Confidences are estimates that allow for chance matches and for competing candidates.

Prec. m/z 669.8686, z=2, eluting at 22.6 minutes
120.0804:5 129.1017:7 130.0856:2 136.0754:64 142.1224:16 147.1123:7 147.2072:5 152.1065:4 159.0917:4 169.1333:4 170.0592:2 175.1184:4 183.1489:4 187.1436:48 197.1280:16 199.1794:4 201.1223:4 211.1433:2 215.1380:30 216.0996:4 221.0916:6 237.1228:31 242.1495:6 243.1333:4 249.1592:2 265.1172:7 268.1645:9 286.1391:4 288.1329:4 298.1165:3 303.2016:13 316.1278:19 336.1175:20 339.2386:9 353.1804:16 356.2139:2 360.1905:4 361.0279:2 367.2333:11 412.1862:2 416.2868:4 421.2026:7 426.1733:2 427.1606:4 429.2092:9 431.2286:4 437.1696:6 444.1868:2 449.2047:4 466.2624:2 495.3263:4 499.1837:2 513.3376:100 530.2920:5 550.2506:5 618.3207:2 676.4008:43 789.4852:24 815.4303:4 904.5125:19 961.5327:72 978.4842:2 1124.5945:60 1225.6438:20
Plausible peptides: {"ITYGDIYPLGVK": "firm"}
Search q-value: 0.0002
Observed mass: 1337.723 Da
Order not fixed by the main ion series: G10-V11
Explained peaks:
120.0804 5 ?
129.1017 7 y1-18
130.0856 2 y1-17
136.0754 64 Y immonium
142.1224 16 ?
147.1123 7 y1
147.2072 5 ?
152.1065 4 ?
159.0917 4 ?
169.1333 4 ?
170.0592 2 ?
175.1184 4 ?
183.1489 4 internal PL-28
187.1436 48 a2
197.1280 16 b2-18
199.1794 4 ?
201.1223 4 ?
211.1433 2 internal PL
215.1380 30 b2
216.0996 4 ?
221.0916 6 internal YG
237.1228 31 internal TY-28
242.1495 6 ?
243.1333 4 ?
249.1592 2 ?
265.1172 7 internal TY
268.1645 9 internal PLG
286.1391 4 internal GDI
288.1329 4 ?
298.1165 3 ?
303.2016 13 y3
316.1278 19 ?
336.1175 20 internal YGD
339.2386 9 ?
353.1804 16 ?
356.2139 2 ?
360.1905 4 b3-18
361.0279 2 ?
367.2333 11 internal PLGV
412.1862 2 ?
416.2868 4 y4
421.2026 7 ?
426.1733 2 ?
427.1606 4 ?
429.2092 9 ?
431.2286 4 internal YPLG
437.1696 6 ?
444.1868 2 ?
449.2047 4 internal YGDI
466.2624 2 ?
495.3263 4 ?
499.1837 2 ?
513.3376 100 y5
530.2920 5 ?
550.2506 5 b5
618.3207 2 ?
676.4008 43 y6
789.4852 24 y7
815.4303 4 ?
904.5125 19 y8
961.5327 72 y9
978.4842 2 ?
1124.5945 60 y10
1225.6438 20 y11

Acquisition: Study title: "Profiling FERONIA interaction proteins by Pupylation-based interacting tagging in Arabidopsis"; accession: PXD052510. Species sampled: Arabidopsis thaliana. Anti-FLAG immunoprecipitation of pupylated proteins, SDS-PAGE, in-gel trypsin digestion, C18 tip cleanup; Easy-nLC 1200 C18 42-min gradient, Orbitrap Fusion Lumos DDA, label-free quantification in Proteome Discoverer 2.2. Sample details: strain: Col-0; extract: anti-FLAG immunoprecipitation of pupylated proteins. The peptides result from digestion with trypsin. The mass spectrometer used was Orbitrap Fusion Lumos, with HCD as the fragmentation method.